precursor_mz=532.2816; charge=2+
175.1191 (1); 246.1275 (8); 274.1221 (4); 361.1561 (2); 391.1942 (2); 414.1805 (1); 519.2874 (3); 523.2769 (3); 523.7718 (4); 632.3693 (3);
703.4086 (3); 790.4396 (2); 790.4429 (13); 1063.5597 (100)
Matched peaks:
1063.5597: parent
790.4429: y7
246.1275: a2
523.7718: parent-NH3^2
274.1221: b2
703.4086: y6
519.2874: y4
632.3693: y5
523.2769: parent-H2O^2
391.1942: y3
361.1561: b3
175.1191: y1
414.1805: b4-H2O
Proposed sequence: C[Carbamidomethyl]LSALKSER
Confidence: 99%
Not ruled out: -
Mods: carbamidomethylation on C1 | Monoisotopic mass: 1062.5492 Da | Intensity explained: 99% | Observed mass: 1062.549 Da

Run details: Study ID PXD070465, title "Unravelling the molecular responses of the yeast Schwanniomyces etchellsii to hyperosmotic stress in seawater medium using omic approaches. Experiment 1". Experimental condition: organism: Schwanniomyces etchellsii; strain: CECT 11406; material: yeast cells. Proteins were proteolysed with trypsin. Instrument for these spectra: TripleTOF 6600+.